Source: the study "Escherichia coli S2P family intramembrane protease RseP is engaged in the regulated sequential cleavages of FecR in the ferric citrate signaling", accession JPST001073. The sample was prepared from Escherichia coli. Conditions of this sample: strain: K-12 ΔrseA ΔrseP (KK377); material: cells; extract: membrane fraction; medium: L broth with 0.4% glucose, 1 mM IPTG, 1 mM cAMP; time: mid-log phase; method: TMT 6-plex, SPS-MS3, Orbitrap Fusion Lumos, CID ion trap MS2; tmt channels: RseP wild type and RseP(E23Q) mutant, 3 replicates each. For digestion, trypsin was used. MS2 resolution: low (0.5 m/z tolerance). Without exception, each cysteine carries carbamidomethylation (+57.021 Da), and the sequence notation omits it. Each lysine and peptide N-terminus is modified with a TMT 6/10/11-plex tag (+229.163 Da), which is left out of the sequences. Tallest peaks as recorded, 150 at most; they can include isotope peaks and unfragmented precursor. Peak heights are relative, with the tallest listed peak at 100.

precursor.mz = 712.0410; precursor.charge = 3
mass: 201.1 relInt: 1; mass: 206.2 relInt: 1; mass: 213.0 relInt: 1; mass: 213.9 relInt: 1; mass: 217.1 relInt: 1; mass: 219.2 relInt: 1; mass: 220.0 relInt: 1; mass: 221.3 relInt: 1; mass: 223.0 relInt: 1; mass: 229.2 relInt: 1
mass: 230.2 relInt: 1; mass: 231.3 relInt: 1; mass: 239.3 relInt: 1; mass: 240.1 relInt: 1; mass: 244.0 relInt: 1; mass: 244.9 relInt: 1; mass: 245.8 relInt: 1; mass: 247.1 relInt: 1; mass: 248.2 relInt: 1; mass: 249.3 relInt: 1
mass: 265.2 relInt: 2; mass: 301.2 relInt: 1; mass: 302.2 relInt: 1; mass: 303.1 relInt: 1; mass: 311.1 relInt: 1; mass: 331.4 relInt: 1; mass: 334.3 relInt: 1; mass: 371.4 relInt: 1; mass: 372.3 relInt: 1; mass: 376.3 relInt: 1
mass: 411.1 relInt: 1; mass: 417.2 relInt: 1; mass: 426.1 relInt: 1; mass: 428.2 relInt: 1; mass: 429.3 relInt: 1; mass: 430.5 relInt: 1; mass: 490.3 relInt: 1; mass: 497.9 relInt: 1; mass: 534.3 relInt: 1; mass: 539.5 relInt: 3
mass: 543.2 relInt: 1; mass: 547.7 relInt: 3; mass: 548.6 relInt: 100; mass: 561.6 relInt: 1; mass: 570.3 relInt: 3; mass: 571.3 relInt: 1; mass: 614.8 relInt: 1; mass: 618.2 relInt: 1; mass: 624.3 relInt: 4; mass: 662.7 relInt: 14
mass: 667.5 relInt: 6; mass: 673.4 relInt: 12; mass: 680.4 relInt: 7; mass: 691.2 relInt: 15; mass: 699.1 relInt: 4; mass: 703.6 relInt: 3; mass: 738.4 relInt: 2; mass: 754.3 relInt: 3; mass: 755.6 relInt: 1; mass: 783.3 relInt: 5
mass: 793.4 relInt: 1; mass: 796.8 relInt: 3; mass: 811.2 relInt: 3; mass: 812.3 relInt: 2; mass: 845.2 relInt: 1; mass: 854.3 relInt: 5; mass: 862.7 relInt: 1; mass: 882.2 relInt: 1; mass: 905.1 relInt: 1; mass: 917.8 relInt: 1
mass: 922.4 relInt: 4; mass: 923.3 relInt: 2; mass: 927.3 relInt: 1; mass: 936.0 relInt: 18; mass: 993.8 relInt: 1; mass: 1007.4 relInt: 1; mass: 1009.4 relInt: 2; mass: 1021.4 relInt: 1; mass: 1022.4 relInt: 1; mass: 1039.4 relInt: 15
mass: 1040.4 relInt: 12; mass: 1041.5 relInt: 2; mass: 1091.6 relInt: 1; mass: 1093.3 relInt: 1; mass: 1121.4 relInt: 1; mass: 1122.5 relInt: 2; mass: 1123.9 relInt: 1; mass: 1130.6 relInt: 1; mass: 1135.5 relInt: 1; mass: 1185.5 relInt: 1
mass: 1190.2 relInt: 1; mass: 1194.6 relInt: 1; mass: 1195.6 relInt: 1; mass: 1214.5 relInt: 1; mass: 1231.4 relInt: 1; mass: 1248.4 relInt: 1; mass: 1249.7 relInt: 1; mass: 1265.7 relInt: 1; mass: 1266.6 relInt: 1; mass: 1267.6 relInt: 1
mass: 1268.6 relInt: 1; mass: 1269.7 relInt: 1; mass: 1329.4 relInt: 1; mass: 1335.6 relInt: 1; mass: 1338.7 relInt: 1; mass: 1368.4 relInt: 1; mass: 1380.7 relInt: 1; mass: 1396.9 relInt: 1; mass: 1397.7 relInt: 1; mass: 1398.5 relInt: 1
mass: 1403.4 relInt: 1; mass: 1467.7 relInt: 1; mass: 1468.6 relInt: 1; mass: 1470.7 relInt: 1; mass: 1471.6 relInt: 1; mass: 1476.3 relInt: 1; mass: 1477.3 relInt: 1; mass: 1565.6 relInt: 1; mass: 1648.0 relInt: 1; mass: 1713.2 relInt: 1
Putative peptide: AAPTPAKPMGPNDYM[Oxidation]V 99%
Molecular formula: C89[13C]8H154N20[15N]2O27S2 | Theoretical neutral mass: 2133.1004 Da | Explained intensity: 76% | Cleavages seen: 9 of 15
Ion assignments: b7++ 548.6 | b14++ 936.0 | b10++ 691.2 | y9 1039.4 | b9++ 662.7 | y9 M+1 1040.4 | b5 667.5 | b13++ 854.3 | y12++ 783.3 | y10++ 699.1 | b4 570.3 | y6 754.3 | y7 811.2 | b12++ 796.8 | y2 265.2 | y7 M+1 812.3 | b6 738.4 | b4 M+1 571.3